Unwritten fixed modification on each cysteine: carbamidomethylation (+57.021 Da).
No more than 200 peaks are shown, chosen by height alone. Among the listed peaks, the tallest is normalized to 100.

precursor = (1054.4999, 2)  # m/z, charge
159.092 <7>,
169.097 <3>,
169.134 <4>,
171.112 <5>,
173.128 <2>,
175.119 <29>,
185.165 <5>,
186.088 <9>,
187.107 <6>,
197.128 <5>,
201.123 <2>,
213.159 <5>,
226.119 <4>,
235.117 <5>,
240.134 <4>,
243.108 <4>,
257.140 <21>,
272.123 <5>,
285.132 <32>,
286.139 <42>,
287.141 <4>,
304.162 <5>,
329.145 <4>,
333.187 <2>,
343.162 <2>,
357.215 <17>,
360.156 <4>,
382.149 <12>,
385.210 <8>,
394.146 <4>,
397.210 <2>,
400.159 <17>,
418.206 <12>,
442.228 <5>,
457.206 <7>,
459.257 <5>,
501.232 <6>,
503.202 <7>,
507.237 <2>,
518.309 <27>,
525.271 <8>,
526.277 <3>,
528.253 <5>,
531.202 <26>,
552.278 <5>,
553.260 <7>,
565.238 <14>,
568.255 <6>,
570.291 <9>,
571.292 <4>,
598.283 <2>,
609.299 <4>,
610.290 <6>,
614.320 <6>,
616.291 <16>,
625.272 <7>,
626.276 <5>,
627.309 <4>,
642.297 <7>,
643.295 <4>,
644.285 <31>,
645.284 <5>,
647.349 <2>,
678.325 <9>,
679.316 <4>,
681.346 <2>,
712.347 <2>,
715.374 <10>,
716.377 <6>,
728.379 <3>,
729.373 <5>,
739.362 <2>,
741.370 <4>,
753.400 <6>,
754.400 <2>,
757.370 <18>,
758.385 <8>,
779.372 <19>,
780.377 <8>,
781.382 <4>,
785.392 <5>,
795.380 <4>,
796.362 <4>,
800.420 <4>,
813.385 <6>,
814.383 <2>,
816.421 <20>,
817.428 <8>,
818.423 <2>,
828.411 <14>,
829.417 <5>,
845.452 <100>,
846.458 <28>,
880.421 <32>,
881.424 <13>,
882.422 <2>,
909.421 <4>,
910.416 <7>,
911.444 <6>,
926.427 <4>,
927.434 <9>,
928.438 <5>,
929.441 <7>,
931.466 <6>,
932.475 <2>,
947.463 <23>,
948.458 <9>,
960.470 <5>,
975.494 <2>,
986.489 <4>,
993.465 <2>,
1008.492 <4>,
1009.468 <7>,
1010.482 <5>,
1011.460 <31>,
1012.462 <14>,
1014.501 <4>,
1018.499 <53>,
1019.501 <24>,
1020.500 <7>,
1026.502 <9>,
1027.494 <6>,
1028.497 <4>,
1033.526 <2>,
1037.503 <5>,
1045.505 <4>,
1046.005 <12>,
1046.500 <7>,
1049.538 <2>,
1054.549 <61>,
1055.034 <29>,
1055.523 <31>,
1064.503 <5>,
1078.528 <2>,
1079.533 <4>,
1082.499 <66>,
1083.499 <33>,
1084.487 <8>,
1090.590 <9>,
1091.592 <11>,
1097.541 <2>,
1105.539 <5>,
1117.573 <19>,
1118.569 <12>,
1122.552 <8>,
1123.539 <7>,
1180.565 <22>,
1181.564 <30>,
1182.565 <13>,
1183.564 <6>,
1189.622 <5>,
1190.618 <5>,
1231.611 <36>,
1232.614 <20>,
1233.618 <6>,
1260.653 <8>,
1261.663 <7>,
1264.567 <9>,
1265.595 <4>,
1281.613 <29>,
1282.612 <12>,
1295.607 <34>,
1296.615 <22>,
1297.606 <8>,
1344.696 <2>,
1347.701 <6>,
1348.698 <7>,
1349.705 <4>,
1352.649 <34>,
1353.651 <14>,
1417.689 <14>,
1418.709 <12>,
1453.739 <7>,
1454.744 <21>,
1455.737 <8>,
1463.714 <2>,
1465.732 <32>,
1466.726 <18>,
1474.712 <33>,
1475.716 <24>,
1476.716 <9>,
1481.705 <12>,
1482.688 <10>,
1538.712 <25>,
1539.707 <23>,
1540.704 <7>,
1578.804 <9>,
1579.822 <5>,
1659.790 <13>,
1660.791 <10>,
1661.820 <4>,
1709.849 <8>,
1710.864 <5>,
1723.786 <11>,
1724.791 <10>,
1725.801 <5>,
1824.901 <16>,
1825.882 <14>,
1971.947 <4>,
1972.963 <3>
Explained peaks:
175.119	y1+
304.162	y2+
418.206	y3+
565.238	y4+
678.325	y5+
779.372	y6+
880.421	y7+
1011.460	y8+
1082.499	y9+
1181.564	y10+
1295.607	y11+
1481.705	y12+
1538.712	y13+
1723.786	y15+
171.112	b2+
286.139	b3+
385.210	b4+
442.228	b5+
570.291	b6+
627.309	b7+
813.385	b8+
927.434	b9+
1026.502	b10+
1097.541	b11+
715.374	y6-CH4SO+
816.421	y7-CH4SO+
947.463	y8-CH4SO+
1018.499	y9-CH4SO+
1117.573	y10-CH4SO+
1231.611	y11-CH4SO+
1417.689	y12-CH4SO+
1474.712	y13-CH4SO+
1659.790	y15-CH4SO+
552.278	b6-H2O+
553.260	b6-NH3+
609.299	b7-H2O+
610.290	b7-NH3+
795.380	b8-H2O+
796.362	b8-NH3+
909.421	b9-H2O+
910.416	b9-NH3+
1008.492	b10-H2O+
1009.468	b10-NH3+
1079.533	b11-H2O+
357.215	a4+
785.392	a8+
1045.505	precursor-H2O++
243.108	internal GQG
272.123	internal GDV
329.145	internal GDVG
159.092	W immonium
287.141	b3+ isotope
571.292	b6+ isotope
716.377	y6-CH4SO+ isotope
780.377	y6+ isotope
781.382	y6+ 2nd isotope
814.383	b8+ isotope
817.428	y7-CH4SO+ isotope
881.424	y7+ isotope
882.422	y7+ 2nd isotope
928.438	b9+ isotope
948.458	y8-CH4SO+ isotope
1012.462	y8+ isotope
1019.501	y9-CH4SO+ isotope
1020.500	y9-CH4SO+ 2nd isotope
1083.499	y9+ isotope
1118.569	y10-CH4SO+ isotope
1182.565	y10+ isotope
1183.564	y10+ 2nd isotope
1232.614	y11-CH4SO+ isotope
1233.618	y11-CH4SO+ 2nd isotope
1296.615	y11+ isotope
1475.716	y13-CH4SO+ isotope
1476.716	y13-CH4SO+ 2nd isotope
1539.707	y13+ isotope
1540.704	y13+ 2nd isotope
1660.791	y15-CH4SO+ isotope
1724.791	y15+ isotope
1725.801	y15+ 2nd isotope
ID: LGDVGQGWNVAMTTLM[Oxidation]NER
Match confidence: 0.99
Modifications: oxidation on M16
Chemical formula: C88H142N26O30S2
Monoisotopic mass: 2106.9827 Da
Mass error: +1.2 ppm
Backbone bonds with an ion: 17 of 18
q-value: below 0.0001
From protein: Acyl-CoA dehydrogenase (FRAAL0378, Q0RTP4)
Protein's organism: Frankia alni
Observed mass: 2106.985 Da

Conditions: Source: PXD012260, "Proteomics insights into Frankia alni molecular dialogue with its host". Taxonomy: Frankia alni ACN14a. Conditions of this sample: strain: ACN14a. Digestion protease: trypsin. Recorded on Q Exactive.